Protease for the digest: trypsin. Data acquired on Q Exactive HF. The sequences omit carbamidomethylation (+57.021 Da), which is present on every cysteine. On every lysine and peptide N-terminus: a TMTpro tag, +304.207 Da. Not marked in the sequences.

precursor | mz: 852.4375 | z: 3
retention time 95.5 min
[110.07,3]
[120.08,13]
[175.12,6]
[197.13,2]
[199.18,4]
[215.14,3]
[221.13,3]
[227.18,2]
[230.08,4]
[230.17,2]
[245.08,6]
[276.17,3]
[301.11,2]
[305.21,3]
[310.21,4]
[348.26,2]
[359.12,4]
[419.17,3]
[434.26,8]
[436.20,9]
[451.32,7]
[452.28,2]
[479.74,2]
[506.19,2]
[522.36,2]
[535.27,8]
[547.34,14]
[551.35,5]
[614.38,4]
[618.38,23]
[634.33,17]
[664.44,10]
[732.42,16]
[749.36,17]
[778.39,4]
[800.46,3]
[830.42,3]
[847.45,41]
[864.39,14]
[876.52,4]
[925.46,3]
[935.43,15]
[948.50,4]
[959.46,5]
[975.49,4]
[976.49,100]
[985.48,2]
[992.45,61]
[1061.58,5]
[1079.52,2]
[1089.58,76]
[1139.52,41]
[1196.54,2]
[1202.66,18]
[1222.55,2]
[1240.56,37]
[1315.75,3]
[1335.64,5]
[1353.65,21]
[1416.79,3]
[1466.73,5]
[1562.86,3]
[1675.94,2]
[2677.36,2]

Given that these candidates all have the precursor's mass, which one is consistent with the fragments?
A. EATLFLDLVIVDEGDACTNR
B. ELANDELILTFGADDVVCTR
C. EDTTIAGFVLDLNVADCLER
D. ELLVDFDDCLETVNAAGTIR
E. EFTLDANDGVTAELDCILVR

Candidate B.

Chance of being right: 0.99
Assigned peaks:
mz,ion
120.08,F immonium
175.12,y(1)
197.13,internal LT-H2O
199.18,internal LI-CO
215.14,internal LT
227.18,internal LI
230.08,internal ND
245.08,internal DE
276.17,y(2)
301.11,internal AND
305.21,tag ion
359.12,internal NDE
419.17,y(3)-NH3
434.26,b(1)
436.20,y(3)
535.27,y(4)
547.34,b(2)
618.38,b(3)
634.33,y(5)
732.42,b(4)
749.36,y(6)
830.42,b(5)-NH3
847.45,b(5)
864.39,y(7)
935.43,y(8)
948.50,a(6)
959.46,b(6)-NH3
976.49,b(6)
992.45,y(9)
1061.58,a(7)
1089.58,b(7)
1139.52,y(10)
1202.66,b(8)
1222.55,y(11)-H2O
1240.56,y(11)
1315.75,b(9)
1335.64,y(12)-H2O
1353.65,y(12)
1416.79,b(10)
1466.73,y(13)